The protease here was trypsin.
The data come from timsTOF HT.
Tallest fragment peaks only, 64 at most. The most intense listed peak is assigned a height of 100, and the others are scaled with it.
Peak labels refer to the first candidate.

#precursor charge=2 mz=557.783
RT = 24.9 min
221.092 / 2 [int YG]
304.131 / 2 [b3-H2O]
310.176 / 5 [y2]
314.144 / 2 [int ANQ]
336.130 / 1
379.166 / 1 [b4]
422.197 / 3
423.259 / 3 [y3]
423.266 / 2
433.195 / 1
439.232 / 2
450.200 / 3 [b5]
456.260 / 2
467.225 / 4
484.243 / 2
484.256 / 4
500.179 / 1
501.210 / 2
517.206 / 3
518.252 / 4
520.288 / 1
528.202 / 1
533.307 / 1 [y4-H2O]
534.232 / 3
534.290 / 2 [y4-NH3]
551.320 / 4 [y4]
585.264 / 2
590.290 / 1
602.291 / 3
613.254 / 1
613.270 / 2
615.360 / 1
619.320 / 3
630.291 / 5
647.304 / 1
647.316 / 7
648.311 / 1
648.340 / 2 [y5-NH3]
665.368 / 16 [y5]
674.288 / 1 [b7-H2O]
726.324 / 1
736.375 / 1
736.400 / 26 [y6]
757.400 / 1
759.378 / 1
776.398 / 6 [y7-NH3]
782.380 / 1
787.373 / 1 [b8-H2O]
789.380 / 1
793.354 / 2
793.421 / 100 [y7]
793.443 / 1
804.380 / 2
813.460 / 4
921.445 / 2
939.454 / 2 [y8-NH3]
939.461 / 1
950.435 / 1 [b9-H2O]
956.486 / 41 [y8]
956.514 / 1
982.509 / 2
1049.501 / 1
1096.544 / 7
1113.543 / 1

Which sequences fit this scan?
GTYGANQLYK
P(correct): 0.99

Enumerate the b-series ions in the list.
b4 and b5.

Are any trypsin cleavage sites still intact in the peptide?
Missed cleavages: none.